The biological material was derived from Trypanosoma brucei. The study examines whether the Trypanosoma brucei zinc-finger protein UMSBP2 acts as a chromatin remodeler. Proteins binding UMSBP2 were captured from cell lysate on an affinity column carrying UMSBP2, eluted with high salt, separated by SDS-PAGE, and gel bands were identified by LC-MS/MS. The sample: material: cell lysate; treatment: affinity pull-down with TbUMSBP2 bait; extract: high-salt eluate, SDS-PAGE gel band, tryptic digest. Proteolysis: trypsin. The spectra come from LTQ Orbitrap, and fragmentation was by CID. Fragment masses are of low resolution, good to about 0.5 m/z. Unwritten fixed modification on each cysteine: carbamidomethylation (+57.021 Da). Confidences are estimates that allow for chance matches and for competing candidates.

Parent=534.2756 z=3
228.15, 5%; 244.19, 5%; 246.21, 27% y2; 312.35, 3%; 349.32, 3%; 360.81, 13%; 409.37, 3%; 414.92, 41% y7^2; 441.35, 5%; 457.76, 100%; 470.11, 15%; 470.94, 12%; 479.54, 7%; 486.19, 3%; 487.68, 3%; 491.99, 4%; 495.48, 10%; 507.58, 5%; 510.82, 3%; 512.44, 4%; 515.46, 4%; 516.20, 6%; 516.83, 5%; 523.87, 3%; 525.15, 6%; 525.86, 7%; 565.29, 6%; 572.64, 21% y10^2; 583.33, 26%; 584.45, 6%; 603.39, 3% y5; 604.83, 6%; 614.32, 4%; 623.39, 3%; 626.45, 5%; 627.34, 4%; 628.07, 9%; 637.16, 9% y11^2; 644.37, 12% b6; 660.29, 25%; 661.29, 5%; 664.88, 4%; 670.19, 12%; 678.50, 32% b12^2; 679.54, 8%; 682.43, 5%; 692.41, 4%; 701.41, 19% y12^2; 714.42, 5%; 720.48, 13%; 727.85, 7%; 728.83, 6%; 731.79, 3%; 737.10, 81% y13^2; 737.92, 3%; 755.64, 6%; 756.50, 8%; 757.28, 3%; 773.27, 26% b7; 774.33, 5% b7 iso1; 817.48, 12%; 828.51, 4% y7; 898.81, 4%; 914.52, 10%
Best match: KAEEGEEPKVEEVK (prob. 99%)
Backbone bonds with an ion: 8 of 13
Protein: Heat shock protein 83 (HSP83, P12861)
Observed mass: 1599.805 Da
Order not fixed by the main ion series: G5-E6, P8-K9, V10-E12, V13-K14